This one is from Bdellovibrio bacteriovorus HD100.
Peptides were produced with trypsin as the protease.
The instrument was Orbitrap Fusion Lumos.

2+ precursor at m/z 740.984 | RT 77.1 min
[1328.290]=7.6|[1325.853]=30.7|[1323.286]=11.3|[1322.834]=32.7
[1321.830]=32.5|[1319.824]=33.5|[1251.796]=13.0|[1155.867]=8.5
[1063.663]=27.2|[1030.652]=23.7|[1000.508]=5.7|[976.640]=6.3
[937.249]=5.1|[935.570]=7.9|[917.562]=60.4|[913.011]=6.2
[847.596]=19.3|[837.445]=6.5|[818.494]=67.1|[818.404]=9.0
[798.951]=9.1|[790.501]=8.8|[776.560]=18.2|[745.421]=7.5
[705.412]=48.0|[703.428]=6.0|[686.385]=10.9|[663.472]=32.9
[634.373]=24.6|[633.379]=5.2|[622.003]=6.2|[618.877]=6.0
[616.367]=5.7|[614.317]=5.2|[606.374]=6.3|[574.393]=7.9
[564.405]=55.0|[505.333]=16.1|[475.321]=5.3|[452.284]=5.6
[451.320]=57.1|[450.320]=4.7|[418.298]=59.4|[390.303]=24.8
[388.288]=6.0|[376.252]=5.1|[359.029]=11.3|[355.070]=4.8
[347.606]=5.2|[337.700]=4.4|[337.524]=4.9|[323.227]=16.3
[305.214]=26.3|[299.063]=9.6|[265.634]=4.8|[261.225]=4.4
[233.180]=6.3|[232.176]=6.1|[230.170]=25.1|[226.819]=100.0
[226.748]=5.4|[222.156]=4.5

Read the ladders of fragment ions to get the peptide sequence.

The neutral mass is 1479.953 Da for the 2+ precursor at m/z 740.984.

In the y series, reading runs from the C-terminus and begins at water plus a proton (19.018):
y1 451.320: +432.302 = K(+304.21)
y2 564.405: +113.085 = L/I
y3 663.472: +99.067 = V
y4 776.560: +113.088 = L/I
y5 847.596: +71.036 = A
y6 976.640: +129.044 = E
y7 1063.663: +87.023 = S
What is left from the last y ion to MH+: 417.30 = L/I with the terminal +304.21

b-ion ladder, read starting at the N-terminus, from a single proton (1.007):
b1 418.298: +417.291 = L/I with the terminal +304.21
b2 505.333: +87.035 = S
b3 634.373: +129.040 = E
b4 705.412: +71.039 = A
b5 818.494: +113.082 = L/I
b6 917.562: +99.068 = V
b7 1030.652: +113.090 = L/I
Whole peptide (MH+, less water) minus the last b ion: 432.30 = K(+304.21)

The peptide that matches is [+304.2071]-ISEALVLK[+304.2071], with a calculated mass of 1479.952 Da. Telling L from I takes more than these masses.

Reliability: 0.99
Ions assigned: y(1) at 451.320, y(2) at 564.405, y(3) at 663.472, y(4) at 776.560, y(5) at 847.596, y(6) at 976.640, y(7) at 1063.663, b(1) at 418.298, b(2) at 505.333, b(3) at 634.373, b(4) at 705.412, b(5) at 818.494, b(6) at 917.562, b(7) at 1030.652, b(3)-H2O at 616.367, a(1) at 390.303, a(3) at 606.374, a(5) at 790.501, intact tag at 305.214